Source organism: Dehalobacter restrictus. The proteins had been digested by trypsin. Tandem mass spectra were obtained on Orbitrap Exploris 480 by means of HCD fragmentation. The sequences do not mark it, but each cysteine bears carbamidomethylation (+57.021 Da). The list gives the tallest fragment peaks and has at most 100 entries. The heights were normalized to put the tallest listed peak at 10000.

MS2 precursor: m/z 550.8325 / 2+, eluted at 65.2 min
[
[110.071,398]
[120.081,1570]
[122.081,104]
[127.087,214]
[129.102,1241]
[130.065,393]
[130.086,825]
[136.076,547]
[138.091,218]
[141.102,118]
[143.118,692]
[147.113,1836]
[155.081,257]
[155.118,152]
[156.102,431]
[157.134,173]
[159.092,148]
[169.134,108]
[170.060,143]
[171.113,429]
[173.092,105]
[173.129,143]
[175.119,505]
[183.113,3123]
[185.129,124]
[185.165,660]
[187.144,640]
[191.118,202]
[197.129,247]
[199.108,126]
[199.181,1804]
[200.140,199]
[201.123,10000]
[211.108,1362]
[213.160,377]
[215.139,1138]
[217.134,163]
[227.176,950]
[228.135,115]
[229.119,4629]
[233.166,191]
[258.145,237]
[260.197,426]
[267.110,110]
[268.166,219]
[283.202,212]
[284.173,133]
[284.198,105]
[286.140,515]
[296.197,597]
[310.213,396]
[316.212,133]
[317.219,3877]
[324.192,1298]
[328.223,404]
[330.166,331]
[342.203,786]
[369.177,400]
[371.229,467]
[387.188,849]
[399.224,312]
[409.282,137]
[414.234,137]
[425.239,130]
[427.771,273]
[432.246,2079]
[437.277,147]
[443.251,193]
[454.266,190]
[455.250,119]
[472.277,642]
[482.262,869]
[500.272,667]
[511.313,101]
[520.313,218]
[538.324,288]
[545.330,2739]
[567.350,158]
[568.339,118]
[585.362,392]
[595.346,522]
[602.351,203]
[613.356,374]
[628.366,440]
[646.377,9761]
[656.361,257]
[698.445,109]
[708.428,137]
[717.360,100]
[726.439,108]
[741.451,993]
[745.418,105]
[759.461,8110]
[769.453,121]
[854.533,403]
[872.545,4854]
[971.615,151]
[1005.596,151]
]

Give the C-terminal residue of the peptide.
Lysine, i.e. K.

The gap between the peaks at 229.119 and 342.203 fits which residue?
Measured gap 113.084 versus residue mass 113.084: a match to leucine or isoleucine (L/I).

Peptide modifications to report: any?
No, there is none to report.

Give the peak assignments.
129.102 y1-H2O
130.086 y1-NH3
143.118 internal GL-CO
147.113 y1
171.113 internal GL
185.165 internal VI-CO
187.144 internal LT-CO
197.129 internal LT-H2O
199.181 internal IL-CO
201.123 a2
211.108 b2-H2O
213.160 internal VI
215.139 internal LT
227.176 internal IL
229.119 b2
260.197 y2
286.140 internal LDG
310.213 internal ILT-H2O
317.219 y3
324.192 b3-H2O
328.223 internal ILT
330.166 internal TLD
342.203 b3
371.229 y7-H2O++
387.188 internal TLDG
399.224 internal LDGL
414.234 y4-H2O
427.771 y8-H2O++
432.246 y4
437.277 b4-H2O
443.251 internal LTLD
538.324 b5-H2O
545.330 y5
628.366 y6-H2O
646.377 y6
741.451 y7-H2O
759.461 y7
854.533 y8-H2O
872.545 y8
971.615 y9

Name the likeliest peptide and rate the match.
1. EVILTLDGLK, 99%

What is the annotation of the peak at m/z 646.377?
m/z 646.377 is labelled y6, which refers to the last 6 residues (TLDGLK), charge 1+.